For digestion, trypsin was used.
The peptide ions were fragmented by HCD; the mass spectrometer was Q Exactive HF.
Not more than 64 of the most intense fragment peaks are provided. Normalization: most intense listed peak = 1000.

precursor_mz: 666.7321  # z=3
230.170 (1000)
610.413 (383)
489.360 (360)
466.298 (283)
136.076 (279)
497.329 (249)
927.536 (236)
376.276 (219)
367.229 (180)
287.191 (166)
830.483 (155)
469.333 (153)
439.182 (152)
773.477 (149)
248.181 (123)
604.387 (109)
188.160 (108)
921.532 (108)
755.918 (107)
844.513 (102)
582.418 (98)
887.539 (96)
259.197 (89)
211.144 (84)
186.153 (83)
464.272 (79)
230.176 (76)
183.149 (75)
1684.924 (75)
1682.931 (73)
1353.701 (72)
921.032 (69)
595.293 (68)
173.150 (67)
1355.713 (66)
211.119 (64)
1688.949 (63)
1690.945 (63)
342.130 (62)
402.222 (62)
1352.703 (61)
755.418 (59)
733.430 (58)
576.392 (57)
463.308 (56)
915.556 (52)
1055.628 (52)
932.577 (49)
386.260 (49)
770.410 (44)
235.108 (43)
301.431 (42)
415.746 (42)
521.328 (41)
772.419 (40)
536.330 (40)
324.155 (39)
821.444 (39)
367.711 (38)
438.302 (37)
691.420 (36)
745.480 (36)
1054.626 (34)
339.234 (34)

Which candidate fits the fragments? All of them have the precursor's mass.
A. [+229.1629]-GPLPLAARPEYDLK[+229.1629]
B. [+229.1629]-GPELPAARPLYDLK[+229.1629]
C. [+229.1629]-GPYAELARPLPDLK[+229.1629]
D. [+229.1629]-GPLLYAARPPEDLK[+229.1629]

Answer: D ([+229.1629]-GPLLYAARPPEDLK[+229.1629]). The matched b and y ions number 6 for A, 5 for B, 5 for C and 16 for D.

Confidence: 99%
Fragment matches: {"imm(Y)": 136.076, "int PL-CO": 183.149, "int PL": 211.144, "tag ion": 230.170, "int YA": 235.108, "a1+": 259.197, "b1+": 287.191, "int PPE": 324.155, "int PED": 342.130, "y1+": 376.276, "y5++": 415.746, "int PPED": 439.182, "y6++": 464.272, "a3+": 469.333, "y2+": 489.360, "b3+": 497.329, "b8++": 536.330, "a4+": 582.418, "y3+": 604.387, "b4+": 610.413, "y4+": 733.430, "a5+": 745.480, "b12++": 755.418, "b12++ iso1": 755.918, "b5+": 773.477, "y5+": 830.483, "b6+": 844.513, "b7+": 915.556, "y6+": 927.536, "b8-NH3+": 1054.626}
Probable co-eluting peptide: [+229.1629]-HVPGGGSVQIVYK[+229.1629]PVDLSK[+229.1629] (4+, m/z 667.65): y2+ 463.308, b2+ 466.298, y3+ 576.392, y4+ 691.420, b7+ 821.444, y6+ 887.539